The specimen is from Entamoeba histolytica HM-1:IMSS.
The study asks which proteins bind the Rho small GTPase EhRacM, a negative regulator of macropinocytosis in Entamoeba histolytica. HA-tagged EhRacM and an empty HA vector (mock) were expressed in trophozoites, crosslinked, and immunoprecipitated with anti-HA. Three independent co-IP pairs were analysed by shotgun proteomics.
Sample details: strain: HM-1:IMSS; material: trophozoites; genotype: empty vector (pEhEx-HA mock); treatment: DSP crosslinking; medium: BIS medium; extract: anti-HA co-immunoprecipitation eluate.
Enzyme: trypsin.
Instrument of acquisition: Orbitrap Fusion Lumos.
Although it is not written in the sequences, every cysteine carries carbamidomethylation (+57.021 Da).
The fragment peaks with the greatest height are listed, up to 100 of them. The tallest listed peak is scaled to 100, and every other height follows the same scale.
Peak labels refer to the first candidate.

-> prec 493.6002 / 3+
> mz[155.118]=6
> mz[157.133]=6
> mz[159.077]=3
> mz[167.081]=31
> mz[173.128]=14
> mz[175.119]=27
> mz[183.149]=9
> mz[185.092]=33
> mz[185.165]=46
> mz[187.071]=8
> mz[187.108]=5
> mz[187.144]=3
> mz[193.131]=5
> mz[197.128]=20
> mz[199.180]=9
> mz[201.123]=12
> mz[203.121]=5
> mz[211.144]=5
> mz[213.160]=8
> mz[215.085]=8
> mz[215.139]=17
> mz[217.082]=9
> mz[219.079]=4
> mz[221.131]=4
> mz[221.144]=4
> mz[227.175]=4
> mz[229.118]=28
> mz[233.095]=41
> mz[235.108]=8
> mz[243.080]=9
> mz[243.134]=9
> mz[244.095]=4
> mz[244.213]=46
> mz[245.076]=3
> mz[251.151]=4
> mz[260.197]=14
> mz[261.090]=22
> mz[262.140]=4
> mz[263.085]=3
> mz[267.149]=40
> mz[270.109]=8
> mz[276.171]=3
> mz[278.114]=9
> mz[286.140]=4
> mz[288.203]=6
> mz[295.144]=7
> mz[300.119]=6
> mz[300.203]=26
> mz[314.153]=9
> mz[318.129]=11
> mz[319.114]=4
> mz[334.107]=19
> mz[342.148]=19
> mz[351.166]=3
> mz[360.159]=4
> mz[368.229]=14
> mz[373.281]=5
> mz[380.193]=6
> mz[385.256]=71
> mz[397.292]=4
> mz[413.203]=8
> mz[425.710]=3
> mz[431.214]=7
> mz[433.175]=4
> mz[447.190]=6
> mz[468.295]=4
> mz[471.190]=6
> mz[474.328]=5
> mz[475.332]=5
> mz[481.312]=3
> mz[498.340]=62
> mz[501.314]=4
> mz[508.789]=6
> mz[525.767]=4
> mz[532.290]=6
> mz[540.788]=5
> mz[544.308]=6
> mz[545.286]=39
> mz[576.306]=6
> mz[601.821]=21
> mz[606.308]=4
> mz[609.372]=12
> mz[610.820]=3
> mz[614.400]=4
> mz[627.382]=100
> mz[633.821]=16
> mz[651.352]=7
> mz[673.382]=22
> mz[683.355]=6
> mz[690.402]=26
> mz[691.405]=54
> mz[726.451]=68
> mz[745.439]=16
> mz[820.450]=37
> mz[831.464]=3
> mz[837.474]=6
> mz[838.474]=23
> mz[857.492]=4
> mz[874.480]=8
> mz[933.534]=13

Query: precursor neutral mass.
The m/z less the proton mass (1.00728), all multiplied by 3, is 1477.779 Da.

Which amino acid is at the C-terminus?
Arginine [R].

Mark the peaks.
175.119 -> y1; 545.286 -> y4; 673.382 -> y5; 820.450 -> y6; 933.534 -> y7; 540.788 -> y8^2; 576.306 -> y9^2; 633.821 -> y10^2; 683.355 -> y11^2; 213.160 -> b2; 508.789 -> y8-64^2; 544.308 -> y9-64^2; 601.821 -> y10-64^2; 651.352 -> y11-64^2; 185.165 -> a2

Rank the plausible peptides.
LVDAM[Oxidation]IFKPLCR, 99%
Likely interfering peptide: FFSETLIK, 2+, precursor 492.77. Ions: 260.197 -> y2; 295.144 -> b2; 373.281 -> y3; 474.328 -> y4; 690.402 -> y6; 837.474 -> y7